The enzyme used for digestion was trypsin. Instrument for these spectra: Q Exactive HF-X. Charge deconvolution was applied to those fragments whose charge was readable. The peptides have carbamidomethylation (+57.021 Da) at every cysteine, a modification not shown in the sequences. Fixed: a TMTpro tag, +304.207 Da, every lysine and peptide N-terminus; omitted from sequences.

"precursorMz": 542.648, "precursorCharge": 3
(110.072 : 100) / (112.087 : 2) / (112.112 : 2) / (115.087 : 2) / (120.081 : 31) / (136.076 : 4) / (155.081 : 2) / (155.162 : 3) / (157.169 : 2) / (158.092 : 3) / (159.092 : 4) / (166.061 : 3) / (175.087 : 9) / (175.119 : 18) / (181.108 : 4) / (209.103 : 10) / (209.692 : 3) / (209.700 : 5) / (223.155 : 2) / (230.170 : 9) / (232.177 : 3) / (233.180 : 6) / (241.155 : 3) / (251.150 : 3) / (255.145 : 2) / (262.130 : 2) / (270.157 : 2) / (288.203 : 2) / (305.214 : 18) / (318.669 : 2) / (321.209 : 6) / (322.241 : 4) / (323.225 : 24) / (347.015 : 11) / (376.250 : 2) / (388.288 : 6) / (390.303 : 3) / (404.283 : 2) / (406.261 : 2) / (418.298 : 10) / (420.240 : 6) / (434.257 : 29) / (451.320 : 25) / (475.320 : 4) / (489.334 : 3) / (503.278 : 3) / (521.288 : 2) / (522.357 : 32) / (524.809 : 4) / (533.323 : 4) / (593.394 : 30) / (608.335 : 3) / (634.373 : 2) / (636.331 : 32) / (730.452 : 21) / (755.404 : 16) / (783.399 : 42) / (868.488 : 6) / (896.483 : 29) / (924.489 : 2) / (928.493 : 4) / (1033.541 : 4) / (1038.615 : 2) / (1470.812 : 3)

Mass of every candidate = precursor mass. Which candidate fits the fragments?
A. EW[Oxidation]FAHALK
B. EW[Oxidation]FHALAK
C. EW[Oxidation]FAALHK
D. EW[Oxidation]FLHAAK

It is D, EW[Oxidation]FLHAAK.

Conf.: probable, 90%
Peaks accounted for:
  110.072 immonium H
  120.081 immonium F
  159.092 immonium W
  181.108 int HA-CO
  209.103 int HA
  223.155 int LH-CO
  251.150 int LH
  305.214 cleaved tag
  406.261 a1
  434.257 b1
  451.320 y1
  522.357 y2
  593.394 y3
  608.335 a2
  636.331 b2
  730.452 y4
  755.404 a3
  783.399 b3
  868.488 a4
  896.483 b4
  1033.541 b5